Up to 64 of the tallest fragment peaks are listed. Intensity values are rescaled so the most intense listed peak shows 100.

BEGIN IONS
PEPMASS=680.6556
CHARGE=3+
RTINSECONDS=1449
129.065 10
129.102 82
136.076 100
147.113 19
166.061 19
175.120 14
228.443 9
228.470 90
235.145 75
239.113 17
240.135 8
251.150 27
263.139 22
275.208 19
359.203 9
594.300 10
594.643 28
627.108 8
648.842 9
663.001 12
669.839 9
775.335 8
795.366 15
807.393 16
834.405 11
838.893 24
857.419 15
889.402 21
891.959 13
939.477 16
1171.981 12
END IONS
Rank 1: VYTSTSDVM(ox)THENFHKK
Confidence in the match: good, 90%
Chemical formula: C88H134N24O30S; Precursor mass error: +1.5 ppm; Bonds covered: 6 of 16; Order not fixed by the main ion series: V1-Y2, T5-T10, H11-H15
Ion assignments: 129.102 [y1-H2O+] | 136.076 [imm Y] | 147.113 [y1+] | 235.145 [a2+] | 239.113 [internal-TH] | 263.139 [b2+] | 275.208 [y2+] | 795.366 [y13++] | 838.893 [y14++] | 889.402 [y15++] | 939.477 [y7+]

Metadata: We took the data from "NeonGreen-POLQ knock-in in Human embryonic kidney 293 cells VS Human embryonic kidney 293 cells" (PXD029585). The biological material was derived from Homo sapiens. Conditions of this sample: strain: HEK-293T; material: nuclear extract; extract: mNeonGreen-Trap immunoprecipitation. Proteins were digested with trypsin. Recorded with HCD fragmentation (instrument: Orbitrap Exploris 480).